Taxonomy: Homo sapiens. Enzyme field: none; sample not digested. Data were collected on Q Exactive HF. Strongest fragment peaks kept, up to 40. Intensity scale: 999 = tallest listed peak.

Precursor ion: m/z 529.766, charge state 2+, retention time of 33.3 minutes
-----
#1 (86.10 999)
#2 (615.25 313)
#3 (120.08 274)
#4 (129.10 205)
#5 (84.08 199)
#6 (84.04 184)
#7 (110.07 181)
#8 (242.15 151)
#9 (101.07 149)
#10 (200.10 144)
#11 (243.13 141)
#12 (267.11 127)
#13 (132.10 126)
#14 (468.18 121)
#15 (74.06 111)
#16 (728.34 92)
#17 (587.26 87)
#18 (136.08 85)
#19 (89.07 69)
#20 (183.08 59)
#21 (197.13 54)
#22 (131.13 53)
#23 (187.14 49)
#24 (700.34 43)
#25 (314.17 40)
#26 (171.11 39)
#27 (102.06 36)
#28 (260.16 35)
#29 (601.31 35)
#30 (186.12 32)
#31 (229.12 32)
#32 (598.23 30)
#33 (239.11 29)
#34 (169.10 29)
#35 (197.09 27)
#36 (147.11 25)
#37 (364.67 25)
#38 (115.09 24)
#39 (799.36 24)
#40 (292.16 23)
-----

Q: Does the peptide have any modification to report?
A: No, there is none to report.

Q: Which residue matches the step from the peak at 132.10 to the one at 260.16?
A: The peaks are 128.06 apart, matching glutamine (Q) with residue mass 128.06.

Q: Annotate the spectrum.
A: 132.10 = y1+ +L | 260.16 = y2+ +Q | 267.11 = b2+ +HE | 468.18 = b4+ +SN | 615.25 = b5+ +F | 728.34 = b6+ +I | 364.67 = b6++ | 242.15 = y2-H2O+ | 243.13 = y2-NH3+ | 314.17 = y3-NH3+ | 598.23 = b5-NH3+ | 239.11 = a2+ | 587.26 = a5+ | 700.34 = a6+ | 200.10 = internal-AQ | 84.04 = immonium E-H2O | 86.10 = immonium L/I | 101.07 = immonium Q | 102.06 = immonium E | 110.07 = immonium H | 120.08 = immonium F

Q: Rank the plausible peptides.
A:
1. HESNFIAQL | 0.99

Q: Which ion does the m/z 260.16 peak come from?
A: The peak at m/z 260.16 is y2+: the last 2 residues (QL), charge 1+.

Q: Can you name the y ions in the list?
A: y1 and y2.

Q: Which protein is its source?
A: Midasin (MDN1, Q9NU22), residues 5076 to 5084.

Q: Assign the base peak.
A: You are looking at immonium L/I at m/z 86.10, which corresponds to the immonium ion of leucine or isoleucine.